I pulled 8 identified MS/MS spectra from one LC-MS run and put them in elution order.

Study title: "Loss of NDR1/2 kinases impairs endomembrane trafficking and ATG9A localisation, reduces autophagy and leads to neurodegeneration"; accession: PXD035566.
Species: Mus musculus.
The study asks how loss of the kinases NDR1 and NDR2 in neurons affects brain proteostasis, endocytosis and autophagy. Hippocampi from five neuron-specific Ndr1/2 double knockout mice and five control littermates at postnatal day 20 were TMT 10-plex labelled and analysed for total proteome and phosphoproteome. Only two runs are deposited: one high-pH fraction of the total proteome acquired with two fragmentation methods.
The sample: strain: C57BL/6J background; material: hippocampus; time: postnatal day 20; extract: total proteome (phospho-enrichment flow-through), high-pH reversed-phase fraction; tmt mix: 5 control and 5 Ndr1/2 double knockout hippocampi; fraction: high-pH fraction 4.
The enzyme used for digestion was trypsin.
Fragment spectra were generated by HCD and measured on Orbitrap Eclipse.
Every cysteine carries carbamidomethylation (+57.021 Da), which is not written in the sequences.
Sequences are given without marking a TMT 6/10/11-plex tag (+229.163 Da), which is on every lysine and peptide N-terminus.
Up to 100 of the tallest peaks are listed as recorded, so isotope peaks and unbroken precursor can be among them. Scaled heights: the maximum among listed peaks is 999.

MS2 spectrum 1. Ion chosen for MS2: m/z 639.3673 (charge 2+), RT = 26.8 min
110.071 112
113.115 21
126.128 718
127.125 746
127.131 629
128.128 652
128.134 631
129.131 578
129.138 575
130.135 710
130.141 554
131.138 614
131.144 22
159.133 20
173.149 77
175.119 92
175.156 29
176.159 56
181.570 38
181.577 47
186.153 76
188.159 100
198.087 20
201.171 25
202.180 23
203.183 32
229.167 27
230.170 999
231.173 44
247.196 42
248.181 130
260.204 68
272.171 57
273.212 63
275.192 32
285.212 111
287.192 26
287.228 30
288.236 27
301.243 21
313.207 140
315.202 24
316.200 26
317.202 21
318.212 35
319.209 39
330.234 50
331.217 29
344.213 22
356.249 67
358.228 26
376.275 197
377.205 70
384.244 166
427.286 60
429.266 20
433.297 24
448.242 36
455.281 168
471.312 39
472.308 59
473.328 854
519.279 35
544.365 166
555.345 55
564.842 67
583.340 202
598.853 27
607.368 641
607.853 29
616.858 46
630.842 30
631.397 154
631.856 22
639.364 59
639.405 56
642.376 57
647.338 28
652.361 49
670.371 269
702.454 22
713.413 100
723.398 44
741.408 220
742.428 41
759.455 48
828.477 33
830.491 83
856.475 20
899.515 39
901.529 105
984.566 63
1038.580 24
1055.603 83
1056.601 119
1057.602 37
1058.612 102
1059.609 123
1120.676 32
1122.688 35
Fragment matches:
376.275,y1 +K
473.328,y2 +P
544.365,y3 +A
631.397,y4 +S
316.200,y4(2+)
759.455,y5 +Q
830.491,y6 +A
901.529,y7 +A
377.205,b1 +M[Oxidation]
448.242,b2 +A
519.279,b3 +A
647.338,b4 +Q
742.428,y5-17
384.244,b2-64
455.281,b3-64
583.340,b4-64
670.371,b5-64
741.408,b6-64
607.368,prec-64(2+)
639.364,prec(2+)
230.170,intact tag
126.128,reporter ion
127.125,reporter ion
127.131,reporter ion
128.128,reporter ion
128.134,reporter ion
129.131,reporter ion
129.138,reporter ion
130.135,reporter ion
130.141,reporter ion
131.138,reporter ion
131.144,reporter ion
231.173,intact tag 13C
Candidates:
  M[Oxidation]AAQSAPK (99%)
Elemental formula: C49[13C]8H98N12[15N]2O16S | Precursor error: -1.1 ppm | Share of listed intensity explained: 77% | Protein's organism: Mus musculus

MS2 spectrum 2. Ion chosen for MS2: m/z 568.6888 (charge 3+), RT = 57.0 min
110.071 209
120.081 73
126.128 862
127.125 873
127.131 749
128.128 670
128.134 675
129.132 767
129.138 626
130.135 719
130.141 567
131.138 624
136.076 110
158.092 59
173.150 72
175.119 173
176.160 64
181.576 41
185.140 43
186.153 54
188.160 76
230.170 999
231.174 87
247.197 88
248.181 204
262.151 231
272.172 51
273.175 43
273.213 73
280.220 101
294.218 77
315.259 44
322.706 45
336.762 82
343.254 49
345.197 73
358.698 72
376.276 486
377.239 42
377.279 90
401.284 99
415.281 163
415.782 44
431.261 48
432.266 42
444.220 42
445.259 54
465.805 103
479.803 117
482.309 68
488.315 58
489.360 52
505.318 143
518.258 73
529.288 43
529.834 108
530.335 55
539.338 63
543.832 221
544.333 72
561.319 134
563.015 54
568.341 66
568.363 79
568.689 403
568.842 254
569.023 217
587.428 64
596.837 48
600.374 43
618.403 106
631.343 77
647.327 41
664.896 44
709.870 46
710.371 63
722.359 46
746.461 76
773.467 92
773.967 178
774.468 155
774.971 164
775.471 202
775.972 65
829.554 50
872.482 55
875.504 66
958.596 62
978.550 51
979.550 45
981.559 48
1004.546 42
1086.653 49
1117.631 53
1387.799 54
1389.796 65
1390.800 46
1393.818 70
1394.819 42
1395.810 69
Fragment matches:
376.276,y1 +K
505.318,y2 +E
618.403,y3 +L
746.461,y4 +Q
875.504,y5 +E
1004.546,y6 +E
1117.631,y7 +L
587.428,b1 +K
294.218,b1(2+)
829.554,b3 +LE
415.281,b3(2+)
958.596,b4 +E
479.803,b4(2+)
1086.653,b5 +Q
543.832,b5(2+)
600.374,b6(2+) +L
664.896,b7(2+) +E
563.015,prec-17(3+)
568.689,prec(3+)
230.170,intact tag
126.128,reporter ion
127.125,reporter ion
127.131,reporter ion
128.128,reporter ion
128.134,reporter ion
129.132,reporter ion
129.138,reporter ion
130.135,reporter ion
130.141,reporter ion
131.138,reporter ion
231.174,intact tag 13C
377.279,y1 13C
415.782,b3(2+) 13C
544.333,b5(2+) 13C
569.023,prec(3+) 13C
Candidates:
  KLEEQLEK (99%)
Elemental formula: C68[13C]12H137N14[15N]3O22 | Precursor error: +0.5 ppm | Share of listed intensity explained: 67% | Protein's organism: Mus musculus

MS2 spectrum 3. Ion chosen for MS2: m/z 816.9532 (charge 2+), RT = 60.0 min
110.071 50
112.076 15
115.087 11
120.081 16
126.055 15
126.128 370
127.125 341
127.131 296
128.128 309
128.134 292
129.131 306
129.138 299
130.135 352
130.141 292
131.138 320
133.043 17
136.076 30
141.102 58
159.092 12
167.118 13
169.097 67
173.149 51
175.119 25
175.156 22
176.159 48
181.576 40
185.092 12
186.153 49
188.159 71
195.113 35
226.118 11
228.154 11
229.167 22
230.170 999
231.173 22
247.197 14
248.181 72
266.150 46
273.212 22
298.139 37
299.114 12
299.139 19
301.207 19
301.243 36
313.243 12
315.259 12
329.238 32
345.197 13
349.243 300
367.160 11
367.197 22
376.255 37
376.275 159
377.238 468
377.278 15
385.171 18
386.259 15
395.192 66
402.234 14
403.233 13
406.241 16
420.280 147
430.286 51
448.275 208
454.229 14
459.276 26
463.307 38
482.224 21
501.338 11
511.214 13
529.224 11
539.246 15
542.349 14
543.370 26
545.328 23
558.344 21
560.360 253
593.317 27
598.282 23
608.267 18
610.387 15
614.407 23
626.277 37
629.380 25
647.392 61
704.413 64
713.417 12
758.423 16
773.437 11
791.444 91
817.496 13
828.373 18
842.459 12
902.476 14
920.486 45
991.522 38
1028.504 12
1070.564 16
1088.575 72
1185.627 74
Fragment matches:
376.275,y1 +K
463.307,y2 +S
560.360,y3 +P
647.392,y4 +S
704.413,y5 +G
791.444,y6 +S
920.486,y7 +E
991.522,y8 +A
1088.575,y9 +P
1185.627,y10 +P
593.317,y10(2+)
377.238,b1 +F
448.275,b2 +A
545.328,b3 +P
713.417,b5 +PA
842.459,b6 +E
542.349,y3-18
629.380,y4-18
773.437,y6-18
902.476,y7-18
1070.564,y9-18
349.243,a1
420.280,a2
141.102,int(AP-28)
167.118,int(PP-28)
169.097,int(AP)
185.092,int(SP)
195.113,int(PP)
266.150,int(APP)
298.139,int(PAE)
385.171,int(PAES)
395.192,int(PPAE)
482.224,int(PPAES)
529.224,int(PAESGS)
539.246,int(PPAESG)
120.081,imm(F)
230.170,intact tag
126.128,reporter ion
127.125,reporter ion
127.131,reporter ion
128.128,reporter ion
128.134,reporter ion
129.131,reporter ion
129.138,reporter ion
130.135,reporter ion
130.141,reporter ion
131.138,reporter ion
231.173,intact tag 13C
377.278,y1 13C
Candidates:
  FAPPAESGSPSK (99%)
Elemental formula: C68[13C]8H119N15[15N]2O22 | Precursor error: -0.4 ppm | Share of listed intensity explained: 85% | Protein's organism: Mus musculus

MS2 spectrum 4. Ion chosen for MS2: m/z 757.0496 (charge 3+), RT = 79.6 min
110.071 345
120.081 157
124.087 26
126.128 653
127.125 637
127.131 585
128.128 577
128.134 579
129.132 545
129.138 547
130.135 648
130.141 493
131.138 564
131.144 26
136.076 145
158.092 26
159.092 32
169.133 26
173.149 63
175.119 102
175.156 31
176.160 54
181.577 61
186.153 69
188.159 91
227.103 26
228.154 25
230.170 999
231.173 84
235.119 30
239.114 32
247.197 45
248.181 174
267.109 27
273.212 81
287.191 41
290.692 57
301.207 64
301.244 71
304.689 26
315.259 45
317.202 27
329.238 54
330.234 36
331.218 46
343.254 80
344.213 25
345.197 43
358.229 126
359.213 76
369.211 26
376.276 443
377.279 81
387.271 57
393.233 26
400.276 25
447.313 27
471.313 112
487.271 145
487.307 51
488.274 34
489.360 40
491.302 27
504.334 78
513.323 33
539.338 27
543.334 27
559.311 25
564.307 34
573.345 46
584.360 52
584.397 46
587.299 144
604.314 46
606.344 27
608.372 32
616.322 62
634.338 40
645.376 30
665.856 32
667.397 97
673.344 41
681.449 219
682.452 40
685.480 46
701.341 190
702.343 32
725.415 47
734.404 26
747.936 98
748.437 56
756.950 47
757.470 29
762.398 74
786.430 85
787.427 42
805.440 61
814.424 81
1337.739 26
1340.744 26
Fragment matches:
175.119,y1 +R
387.271,y3 +LV
358.229,b1 +Q
471.313,b2 +I
608.372,b3 +H
304.689,b3(2+)
369.211,b4(2+) +E
158.092,y1-17
330.234,a1
110.071,imm(H)
230.170,intact tag
126.128,reporter ion
127.125,reporter ion
127.131,reporter ion
128.128,reporter ion
128.134,reporter ion
129.132,reporter ion
129.138,reporter ion
130.135,reporter ion
130.141,reporter ion
131.138,reporter ion
131.144,reporter ion
231.173,intact tag 13C
Candidates:
  QIHENQGQCCGLIDLVR (99%)
Elemental formula: C91[13C]4H158N29[15N]O30S2 | Precursor error: -1.6 ppm | Share of listed intensity explained: 62% | Protein's organism: Mus musculus

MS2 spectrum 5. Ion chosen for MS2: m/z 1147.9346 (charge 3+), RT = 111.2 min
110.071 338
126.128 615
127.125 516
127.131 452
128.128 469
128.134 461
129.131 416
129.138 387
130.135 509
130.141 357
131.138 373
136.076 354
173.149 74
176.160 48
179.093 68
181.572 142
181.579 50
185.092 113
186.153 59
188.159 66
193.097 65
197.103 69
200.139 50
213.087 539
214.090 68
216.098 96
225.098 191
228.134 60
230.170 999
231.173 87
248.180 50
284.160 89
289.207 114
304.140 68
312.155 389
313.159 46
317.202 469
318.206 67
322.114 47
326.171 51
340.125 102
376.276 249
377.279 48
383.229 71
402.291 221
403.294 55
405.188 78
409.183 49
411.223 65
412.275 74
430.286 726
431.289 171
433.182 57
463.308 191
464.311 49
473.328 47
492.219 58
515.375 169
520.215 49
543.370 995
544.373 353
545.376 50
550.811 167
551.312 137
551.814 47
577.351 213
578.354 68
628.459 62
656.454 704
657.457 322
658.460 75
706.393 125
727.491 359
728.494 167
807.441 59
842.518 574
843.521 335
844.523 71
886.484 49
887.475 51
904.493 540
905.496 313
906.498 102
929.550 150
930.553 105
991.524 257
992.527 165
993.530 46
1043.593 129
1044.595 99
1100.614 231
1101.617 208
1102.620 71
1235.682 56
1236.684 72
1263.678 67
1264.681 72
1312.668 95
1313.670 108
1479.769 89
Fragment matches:
376.276,y1 +K
463.308,y2 +S
577.351,y3 +N
706.393,y4 +E
807.441,y5 +T
904.493,y6 +P
991.524,y7 +S
1312.668,y10 +PSH
317.202,b1 +S
430.286,b2 +L
543.370,b3 +L
656.454,b4 +L
727.491,b5 +A
842.518,b6 +D
929.550,b7 +S
1043.593,b8 +N
1100.614,b9 +G
1263.678,b10 +Y
886.484,y6-18
887.475,y6-17
412.275,b2-18
289.207,a1
402.291,a2
515.375,a3
628.459,a4
1235.682,a10
185.092,int(PS)
197.103,int(SH-28)
200.139,int(NL-28)
213.087,int(PD)
216.098,int(TN)
225.098,int(SH)
228.134,int(NL)
312.155,int(PDV)
326.171,int(LPD)
409.183,int(PSHS)
411.223,int(PDVV)
110.071,imm(H)
136.076,imm(Y)
230.170,intact tag
126.128,reporter ion
127.125,reporter ion
127.131,reporter ion
128.128,reporter ion
128.134,reporter ion
129.131,reporter ion
129.138,reporter ion
130.135,reporter ion
130.141,reporter ion
131.138,reporter ion
214.090,int(PD) 13C
231.173,intact tag 13C
313.159,int(PDV) 13C
318.206,b1 13C
377.279,y1 13C
403.294,a2 13C
431.289,b2 13C
464.311,y2 13C
544.373,b3 13C
545.376,b3 13C2
578.354,y3 13C
657.457,b4 13C
658.460,b4 13C2
728.494,b5 13C
843.521,b6 13C
844.523,b6 13C2
905.496,y6 13C
906.498,y6 13C2
930.553,b7 13C
992.527,y7 13C
993.530,y7 13C2
1044.595,b8 13C
1101.617,b9 13C
1102.620,b9 13C2
1236.684,a10 13C
1264.681,b10 13C
1313.670,y10 13C
Candidates:
  SLLLADSNGYTNLPDVVQPSHSPTENSK (99%)
Elemental formula: C144[13C]8H243N37[15N]2O51 | Precursor error: -0.3 ppm | Share of listed intensity explained: 91% | Protein's organism: Mus musculus

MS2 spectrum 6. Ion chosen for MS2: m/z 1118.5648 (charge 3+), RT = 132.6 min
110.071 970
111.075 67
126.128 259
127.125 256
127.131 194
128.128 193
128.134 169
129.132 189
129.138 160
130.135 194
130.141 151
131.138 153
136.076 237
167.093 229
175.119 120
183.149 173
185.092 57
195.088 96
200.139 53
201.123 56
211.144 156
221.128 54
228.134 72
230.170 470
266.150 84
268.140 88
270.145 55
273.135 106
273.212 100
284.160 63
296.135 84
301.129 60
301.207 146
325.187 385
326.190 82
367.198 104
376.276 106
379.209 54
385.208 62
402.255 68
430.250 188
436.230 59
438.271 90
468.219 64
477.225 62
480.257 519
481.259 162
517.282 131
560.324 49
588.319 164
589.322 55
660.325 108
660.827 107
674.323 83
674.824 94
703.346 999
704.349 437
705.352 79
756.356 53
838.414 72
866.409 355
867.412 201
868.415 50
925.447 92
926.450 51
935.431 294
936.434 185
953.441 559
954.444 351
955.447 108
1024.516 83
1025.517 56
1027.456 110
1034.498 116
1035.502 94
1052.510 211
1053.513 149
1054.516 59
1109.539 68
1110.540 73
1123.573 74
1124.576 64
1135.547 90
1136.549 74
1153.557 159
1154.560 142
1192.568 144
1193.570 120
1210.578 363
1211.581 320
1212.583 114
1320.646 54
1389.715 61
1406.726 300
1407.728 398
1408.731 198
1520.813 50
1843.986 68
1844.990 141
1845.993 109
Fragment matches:
175.119,y1 +R
379.209,y3 +FG
480.257,y4 +T
1123.573,y10
1406.726,y13 +PSV
1843.986,y17
301.207,b1 +A
430.250,b2 +E
517.282,b3 +S
588.319,b4 +A
703.346,b5 +D
866.409,b6 +Y
953.441,b7 +S
1052.510,b8 +V
1153.557,b9 +T
1210.578,b10 +G
674.323,b11(2+) +H
935.431,b7-18
1034.498,b8-18
1135.547,b9-18
1192.568,b10-18
273.212,a1
402.255,a2
560.324,a4
838.414,a6
925.447,a7
1024.516,a8
167.093,int(GH-28)
183.149,int(PL-28)
185.092,int(PS)
195.088,int(GH)
200.139,int(LN-28)
201.123,int(VT)
211.144,int(PL)
228.134,int(LN)
266.150,int(PSV-18)
273.135,int(HY-28)
284.160,int(PSV)
296.135,int(TGH)
301.129,int(HY)
325.187,int(PLN)
385.208,int(PSVT)
438.271,int(PLNL)
110.071,imm(H)
136.076,imm(Y)
230.170,intact tag
126.128,reporter ion
127.125,reporter ion
127.131,reporter ion
128.128,reporter ion
128.134,reporter ion
129.132,reporter ion
129.138,reporter ion
130.135,reporter ion
130.141,reporter ion
131.138,reporter ion
111.075,imm(H) 13C
326.190,int(PLN) 13C
481.259,y4 13C
589.322,b4 13C
674.824,b11(2+) 13C
704.349,b5 13C
705.352,b5 13C2
867.412,b6 13C
868.415,b6 13C2
926.450,a7 13C
936.434,b7-18 13C
954.444,b7 13C
955.447,b7 13C2
1025.517,a8 13C
1035.502,b8-18 13C
1053.513,b8 13C
1054.516,b8 13C2
1124.576,y10 13C
1136.549,b9-18 13C
1154.560,b9 13C
1193.570,b10-18 13C
1211.581,b10 13C
1212.583,b10 13C2
1407.728,y13 13C
1408.731,y13 13C2
1844.990,y17 13C
1845.993,y17 13C2
Candidates:
  AESADYSVTGHYPLNLPSVTVTNLDTFGR (99%)
Elemental formula: C146[13C]4H230N37[15N]O49 | Precursor error: -1.6 ppm | Share of listed intensity explained: 92% | Protein's organism: Mus musculus

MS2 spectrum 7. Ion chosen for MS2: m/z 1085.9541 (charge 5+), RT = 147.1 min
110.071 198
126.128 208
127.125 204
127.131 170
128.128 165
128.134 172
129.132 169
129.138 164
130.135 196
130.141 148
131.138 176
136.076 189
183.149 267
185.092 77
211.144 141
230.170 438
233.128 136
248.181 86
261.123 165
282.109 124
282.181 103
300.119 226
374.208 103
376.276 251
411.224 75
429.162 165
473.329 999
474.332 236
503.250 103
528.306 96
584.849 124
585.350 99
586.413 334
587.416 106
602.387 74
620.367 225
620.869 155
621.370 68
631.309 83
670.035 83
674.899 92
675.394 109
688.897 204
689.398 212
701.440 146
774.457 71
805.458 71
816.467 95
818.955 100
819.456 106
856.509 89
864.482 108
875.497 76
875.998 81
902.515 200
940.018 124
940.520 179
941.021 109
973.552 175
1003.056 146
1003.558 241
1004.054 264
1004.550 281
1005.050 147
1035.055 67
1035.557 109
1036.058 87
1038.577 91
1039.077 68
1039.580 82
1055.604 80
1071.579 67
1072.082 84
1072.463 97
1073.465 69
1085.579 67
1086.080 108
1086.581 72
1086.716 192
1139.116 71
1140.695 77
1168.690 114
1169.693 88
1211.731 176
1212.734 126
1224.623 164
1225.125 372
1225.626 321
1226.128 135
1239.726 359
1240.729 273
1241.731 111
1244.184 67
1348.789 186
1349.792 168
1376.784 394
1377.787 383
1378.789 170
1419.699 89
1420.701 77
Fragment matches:
376.276,y1 +K
473.329,y2 +P
586.413,y3 +L
701.440,y4 +D
816.467,y5 +D
1035.055,y13(2+)
856.509,b5
1055.604,b7 +QA
528.306,b7(2+)
1168.690,b8 +L
584.849,b8(2+)
1239.726,b9 +A
620.367,b9(2+)
1376.784,b10 +H
688.897,b10(2+)
818.955,b12(2+) +PY
875.497,b13(2+) +L
940.018,b14(2+) +E
1224.623,b18(2+)
1003.056,y13-64(2+)
1038.577,b7-17
1140.695,a8
1211.731,a9
1348.789,a10
183.149,int(PI-28)
185.092,int(PS)
211.144,int(PI)
233.128,int(PY-28)
261.123,int(PY)
282.109,int(DPS-18)
282.181,int(PIA)
300.119,int(DPS)
374.208,int(PYL)
411.224,int(EPIA)
429.162,int(PSDE)
503.250,int(PYLE)
602.387,int(PFK)
631.309,int(PYLEQ)
864.482,int(PFKFD)
110.071,imm(H)
136.076,imm(Y)
230.170,intact tag
126.128,reporter ion
127.125,reporter ion
127.131,reporter ion
128.128,reporter ion
128.134,reporter ion
129.132,reporter ion
129.138,reporter ion
130.135,reporter ion
130.141,reporter ion
131.138,reporter ion
474.332,y2 13C
585.350,b8(2+) 13C
587.416,y3 13C
620.869,b9(2+) 13C
621.370,b9(2+) 13C2
689.398,b10(2+) 13C
819.456,b12(2+) 13C
875.998,b13(2+) 13C
940.520,b14(2+) 13C
941.021,b14(2+) 13C2
1003.558,y13-64(2+) 13C
1004.054,y13-64(2+) 13C2
1004.550,y13-64(2+) 13C3
1035.557,y13(2+) 13C
1036.058,y13(2+) 13C2
1039.580,b7-17 13C
1169.693,b8 13C
1212.734,a9 13C
1225.125,b18(2+) 13C
1225.626,b18(2+) 13C2
1226.128,b18(2+) 13C3
1240.729,b9 13C
1241.731,b9 13C2
1349.792,a10 13C
1377.787,b10 13C
1378.789,b10 13C2
Candidates:
  RIEVEQALAHPYLEQYYDPSDEPIAEAPFKFDM[Oxidation]ELDDLPK (99%)
Elemental formula: C239[13C]12H377N52[15N]3O76S | Precursor error: -0.4 ppm | Share of listed intensity explained: 86% | Protein's organism: Mus musculus

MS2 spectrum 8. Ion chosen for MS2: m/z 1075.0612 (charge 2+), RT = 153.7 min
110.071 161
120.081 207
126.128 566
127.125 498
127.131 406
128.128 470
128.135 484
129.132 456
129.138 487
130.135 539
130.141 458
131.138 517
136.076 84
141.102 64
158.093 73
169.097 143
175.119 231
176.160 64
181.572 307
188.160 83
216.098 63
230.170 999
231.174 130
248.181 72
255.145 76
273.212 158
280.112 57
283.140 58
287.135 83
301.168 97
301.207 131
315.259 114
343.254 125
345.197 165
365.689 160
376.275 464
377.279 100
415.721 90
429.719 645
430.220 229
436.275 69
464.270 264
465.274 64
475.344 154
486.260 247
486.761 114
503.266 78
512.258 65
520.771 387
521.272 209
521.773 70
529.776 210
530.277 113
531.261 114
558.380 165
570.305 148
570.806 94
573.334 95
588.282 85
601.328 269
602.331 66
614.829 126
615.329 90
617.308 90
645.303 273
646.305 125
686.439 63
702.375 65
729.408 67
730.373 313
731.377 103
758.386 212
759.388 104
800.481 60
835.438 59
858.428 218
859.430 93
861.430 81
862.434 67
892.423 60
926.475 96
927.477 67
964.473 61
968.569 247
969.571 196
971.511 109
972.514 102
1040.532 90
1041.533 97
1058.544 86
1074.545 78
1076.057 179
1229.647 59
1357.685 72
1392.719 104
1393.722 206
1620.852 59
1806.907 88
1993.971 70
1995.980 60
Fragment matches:
175.119,y1 +R
343.254,b1 +L
861.430,b6
158.093,y1-17
255.145,y2-17
315.259,a1
120.081,imm(F)
230.170,intact tag
126.128,reporter ion
127.125,reporter ion
127.131,reporter ion
128.128,reporter ion
128.135,reporter ion
129.132,reporter ion
129.138,reporter ion
130.135,reporter ion
130.141,reporter ion
131.138,reporter ion
231.174,intact tag 13C
862.434,b6 13C
Candidates:
  LTCEGAVAVAEFIAESPR (90%)
Elemental formula: C91[13C]4H154N23[15N]O30S | Precursor error: -0.4 ppm | Share of listed intensity explained: 39% | Protein's organism: Mus musculus
Likely co-fragmented peptide: AYHEQLSVAEITNACFEPANQM[Oxidation]VK (3+), giving y1 376.275, b2 464.270, y2 475.344, b3 601.328, b4 730.373, b5 858.428, b6 971.511, b7 1058.544, b10 1357.685